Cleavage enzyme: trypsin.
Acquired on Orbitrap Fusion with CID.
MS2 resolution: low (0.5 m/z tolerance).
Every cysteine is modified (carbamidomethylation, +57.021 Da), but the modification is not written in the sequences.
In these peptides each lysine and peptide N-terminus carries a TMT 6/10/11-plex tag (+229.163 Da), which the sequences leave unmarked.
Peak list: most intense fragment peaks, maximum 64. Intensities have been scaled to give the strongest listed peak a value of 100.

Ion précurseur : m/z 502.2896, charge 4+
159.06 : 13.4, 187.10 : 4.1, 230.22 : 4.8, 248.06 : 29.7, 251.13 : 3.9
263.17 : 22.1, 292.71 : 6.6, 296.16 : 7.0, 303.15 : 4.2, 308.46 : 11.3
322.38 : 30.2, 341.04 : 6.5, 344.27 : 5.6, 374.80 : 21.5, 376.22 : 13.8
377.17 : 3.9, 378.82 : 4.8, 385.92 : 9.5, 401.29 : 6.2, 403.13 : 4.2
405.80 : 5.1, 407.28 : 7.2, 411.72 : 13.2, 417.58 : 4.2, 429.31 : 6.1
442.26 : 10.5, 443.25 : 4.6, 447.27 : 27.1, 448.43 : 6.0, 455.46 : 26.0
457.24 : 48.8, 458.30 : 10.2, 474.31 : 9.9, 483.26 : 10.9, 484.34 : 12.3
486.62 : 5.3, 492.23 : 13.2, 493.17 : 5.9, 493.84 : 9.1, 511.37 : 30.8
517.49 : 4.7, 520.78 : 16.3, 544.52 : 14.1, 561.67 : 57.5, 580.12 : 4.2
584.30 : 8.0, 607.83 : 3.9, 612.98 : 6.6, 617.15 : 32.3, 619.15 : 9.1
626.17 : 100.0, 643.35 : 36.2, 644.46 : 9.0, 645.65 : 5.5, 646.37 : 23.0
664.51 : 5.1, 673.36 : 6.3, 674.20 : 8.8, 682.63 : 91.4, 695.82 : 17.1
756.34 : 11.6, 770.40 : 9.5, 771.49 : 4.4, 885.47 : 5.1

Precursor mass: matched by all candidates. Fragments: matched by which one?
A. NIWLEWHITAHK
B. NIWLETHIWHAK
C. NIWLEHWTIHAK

B (NIWLETHIWHAK).

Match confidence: 0.99
Interpreted peaks:
- 626.17: y8^2+
- 682.63: y9^2+
- 561.67: y7^2+
- 457.24: b2
- 643.35: b3
- 322.38: b3^2+
- 447.27: y2
- 455.46: y9^3+
- 374.80: y7^3+
- 520.78: b10^3+
- 544.52: b11^3+
- 376.22: y1
- 159.06: immonium W
- 756.34: b4
- 442.26: y5^2+
- 458.30: b2 13C
- 385.92: y4^2+
- 770.40: y4
- 619.15: b8^2+
- 493.84: b6^2+
- 644.46: b3 13C
- 584.30: y3
- 292.71: y3^2+
- 673.36: y9-18^2+
- 448.43: y2 13C
- 344.27: b1
- 885.47: b5
- 771.49: y4 13C
- 377.17: y1 13C